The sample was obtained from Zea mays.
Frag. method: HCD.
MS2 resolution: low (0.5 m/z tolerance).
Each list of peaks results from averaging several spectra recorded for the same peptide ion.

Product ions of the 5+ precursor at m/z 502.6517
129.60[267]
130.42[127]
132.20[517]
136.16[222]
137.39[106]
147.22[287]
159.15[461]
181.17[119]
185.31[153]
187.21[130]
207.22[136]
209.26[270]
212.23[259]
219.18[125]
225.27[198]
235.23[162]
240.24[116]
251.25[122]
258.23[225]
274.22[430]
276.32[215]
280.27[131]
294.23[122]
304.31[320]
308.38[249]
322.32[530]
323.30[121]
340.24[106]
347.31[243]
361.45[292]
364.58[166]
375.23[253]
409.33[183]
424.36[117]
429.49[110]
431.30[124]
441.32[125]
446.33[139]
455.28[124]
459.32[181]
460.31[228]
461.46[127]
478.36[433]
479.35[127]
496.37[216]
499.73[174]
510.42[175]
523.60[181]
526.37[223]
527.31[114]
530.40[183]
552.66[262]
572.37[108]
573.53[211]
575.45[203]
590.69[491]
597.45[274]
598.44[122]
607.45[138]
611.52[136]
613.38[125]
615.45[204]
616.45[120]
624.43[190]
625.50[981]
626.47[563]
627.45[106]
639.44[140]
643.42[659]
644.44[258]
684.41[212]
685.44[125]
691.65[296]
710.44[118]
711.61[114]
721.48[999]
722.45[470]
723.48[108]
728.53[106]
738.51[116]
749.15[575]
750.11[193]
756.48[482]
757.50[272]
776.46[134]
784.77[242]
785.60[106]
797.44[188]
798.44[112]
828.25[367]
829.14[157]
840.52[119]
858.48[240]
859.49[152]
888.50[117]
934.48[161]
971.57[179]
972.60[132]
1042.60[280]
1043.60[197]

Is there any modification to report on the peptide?
Negative.

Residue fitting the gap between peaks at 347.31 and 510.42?
The match is tyrosine (Y): gap 163.11, residue mass 163.06.

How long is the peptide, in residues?
23 residues in total.

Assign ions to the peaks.
Imm-Y (136.16); y1 (147.22); b2 (185.31); y2-H2O (258.23); y2 (276.32); b3-H2O (304.31); b3 (322.32); y3 (347.31); b4 (409.33); b5-H2O (478.36); b5-H2O isotope (479.35); b5 (496.37); y4 (510.42); y5 (624.43); b6 (643.42); b6 isotope (644.44); y12++ (691.65); y6 (721.48); y6 isotope (722.45); b7-H2O (738.51); y13++ (749.15); b7 (756.48); b7 isotope (757.50); y15++ (828.25); y7-H2O (840.52); y7 (858.48); y7 isotope (859.49); y8 (971.57); y8 isotope (972.60); y9 (1042.60); y9 isotope (1043.60)

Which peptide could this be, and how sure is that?
AIHSSFLVSADMAHALHPNYAEK
Est. probability: 0.99

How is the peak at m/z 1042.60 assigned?
The peak at m/z 1042.60 is the ion y9, which here means the last 9 residues (ALHPNYAEK), charge 1+.

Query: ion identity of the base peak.
The ion y6 accounts for m/z 721.48: the last 6 residues (PNYAEK), charge 1+.

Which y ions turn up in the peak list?
y1, y2, y3, y4, y5, y6, y7, y8, y9, y12, y13 and y15.